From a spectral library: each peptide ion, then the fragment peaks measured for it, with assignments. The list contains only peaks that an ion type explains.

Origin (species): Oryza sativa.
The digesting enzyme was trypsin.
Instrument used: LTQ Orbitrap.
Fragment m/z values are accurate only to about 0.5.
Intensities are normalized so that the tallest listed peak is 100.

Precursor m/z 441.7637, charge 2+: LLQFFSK
m/z 199.11 (I=10) a2
m/z 227.06 (I=20) b2
m/z 319.76 (I=3) y5-H2O++
m/z 328.50 (I=3) y5++
m/z 355.11 (I=3) b3
m/z 432.59 (I=3) p-H2O++
m/z 528.30 (I=15) y4
m/z 638.34 (I=2) y5-H2O
m/z 639.33 (I=4) y5-NH3
m/z 656.32 (I=100) y5
m/z 769.46 (I=6) y6
Match confidence: secure

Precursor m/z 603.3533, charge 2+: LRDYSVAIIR
m/z 253.24 (I=33) b2-NH3
m/z 270.16 (I=24) b2
m/z 288.21 (I=19) y2
m/z 385.10 (I=39) b3
m/z 386.30 (I=9) b3 isotope
m/z 401.35 (I=6) y3
m/z 472.42 (I=10) y4
m/z 547.02 (I=14) y9++
m/z 594.52 (I=48) p-H2O++
m/z 658.43 (I=24) y6
m/z 734.52 (I=10) b6
m/z 787.56 (I=6) b7-H2O
m/z 805.42 (I=43) b7
m/z 821.53 (I=55) y7
m/z 822.55 (I=22) y7 isotope
m/z 918.54 (I=78) b8
m/z 919.60 (I=41) b8 isotope
m/z 936.57 (I=100) y8
m/z 937.65 (I=34) y8 isotope
m/z 1031.44 (I=79) b9
m/z 1032.58 (I=21) b9 isotope
Match confidence: secure

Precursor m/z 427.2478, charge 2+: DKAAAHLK
m/z 129.17 (I=8) y1-H2O
m/z 147.15 (I=3) y1
m/z 226.12 (I=31) b2-H2O
m/z 244.12 (I=11) b2
m/z 260.30 (I=3) y2
m/z 297.18 (I=8) b3-H2O
m/z 315.26 (I=7) b3
m/z 369.92 (I=60) y7++
m/z 386.32 (I=4) b4
m/z 397.28 (I=3) y3
m/z 418.50 (I=100) p-H2O++
m/z 468.31 (I=8) y4
m/z 469.37 (I=1) y4 isotope
m/z 539.31 (I=24) y5
m/z 540.45 (I=5) y5 isotope
m/z 592.35 (I=6) y6-H2O
m/z 593.49 (I=1) y6-H2O isotope
m/z 594.38 (I=6) b6
m/z 595.41 (I=2) b6 isotope
m/z 610.38 (I=75) y6
m/z 611.48 (I=15) y6 isotope
m/z 689.42 (I=2) b7-H2O
m/z 690.26 (I=1) b7-H2O isotope
m/z 707.36 (I=14) b7
m/z 708.44 (I=3) b7 isotope
Match confidence: secure